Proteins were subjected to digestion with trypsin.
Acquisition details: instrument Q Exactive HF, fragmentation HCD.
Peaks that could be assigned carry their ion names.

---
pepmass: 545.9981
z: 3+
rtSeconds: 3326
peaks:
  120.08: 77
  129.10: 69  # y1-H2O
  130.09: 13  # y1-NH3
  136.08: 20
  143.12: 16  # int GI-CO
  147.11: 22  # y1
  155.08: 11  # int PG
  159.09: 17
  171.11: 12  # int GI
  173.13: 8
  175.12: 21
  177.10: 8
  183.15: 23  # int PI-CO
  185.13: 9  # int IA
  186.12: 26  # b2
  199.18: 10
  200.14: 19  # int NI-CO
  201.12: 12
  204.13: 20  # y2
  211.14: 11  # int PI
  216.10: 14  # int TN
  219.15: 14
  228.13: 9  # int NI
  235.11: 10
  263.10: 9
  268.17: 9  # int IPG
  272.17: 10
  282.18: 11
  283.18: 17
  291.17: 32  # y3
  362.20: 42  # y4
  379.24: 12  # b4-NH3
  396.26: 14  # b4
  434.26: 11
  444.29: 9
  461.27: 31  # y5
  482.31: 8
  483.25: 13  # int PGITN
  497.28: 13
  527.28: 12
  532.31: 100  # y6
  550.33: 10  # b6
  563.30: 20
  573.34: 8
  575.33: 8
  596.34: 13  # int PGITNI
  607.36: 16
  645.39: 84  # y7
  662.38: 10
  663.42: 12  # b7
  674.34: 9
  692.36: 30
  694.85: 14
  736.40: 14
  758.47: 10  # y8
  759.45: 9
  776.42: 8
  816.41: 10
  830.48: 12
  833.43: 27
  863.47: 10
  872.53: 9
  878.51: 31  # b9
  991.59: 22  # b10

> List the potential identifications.
GKPIPGITNIIAVASGK - 0.99
Probable second peptide in the scan: KSLESFLGNVESSLK, 3+, precursor 546.63. Ions: 434.26 y4; 563.30 y5; 662.38 y6; 692.36 b6; 776.42 y7; 833.43 y8